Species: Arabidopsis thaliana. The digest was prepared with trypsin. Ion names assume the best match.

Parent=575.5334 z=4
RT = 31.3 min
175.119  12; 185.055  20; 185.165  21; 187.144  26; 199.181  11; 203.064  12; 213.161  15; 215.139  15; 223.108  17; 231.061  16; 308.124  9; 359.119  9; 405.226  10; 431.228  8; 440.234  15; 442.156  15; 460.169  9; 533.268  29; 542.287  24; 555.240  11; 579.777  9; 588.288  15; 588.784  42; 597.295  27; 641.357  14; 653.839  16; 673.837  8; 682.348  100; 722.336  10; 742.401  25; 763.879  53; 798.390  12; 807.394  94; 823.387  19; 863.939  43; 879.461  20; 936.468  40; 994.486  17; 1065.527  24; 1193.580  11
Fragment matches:
682.35	y(12)²⁺
807.39	y(14)²⁺
763.88	y(13)²⁺
863.94	y(15)²⁺
588.78	y(10)-NH3²⁺
533.27	y(9)²⁺
597.30	y(10)²⁺
187.14	internal TL-CO
742.40	y(6)
542.29	y(4)
1065.53	y(9)
879.46	y(7)
994.49	y(8)
653.84	y(11)²⁺
231.06	b(2)
442.16	b(4)-H2O
588.29	y(10)-H2O²⁺
215.14	internal TL
440.23	y(7)²⁺
641.36	y(5)
203.06	a(2)
798.39	y(14)-H2O²⁺
175.12	y(1)
1193.58	y(10)
555.24	b(5)-H2O
405.23	y(3)
460.17	b(4)
308.12	internal SYG
359.12	b(3)
673.84	y(12)-NH3²⁺
431.23	y(7)-H2O²⁺
Possible sequences:
- DDQTLLSYGLQADHTVHMVR, 0.99
Modifications: none | Theoretical neutral mass: 2298.1063 Da | Precursor mass error: -0.8 ppm | Share of listed intensity explained: 82% | Cleavages seen: 17 of 19 | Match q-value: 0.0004 | Residues the ladder does not order: M18-V19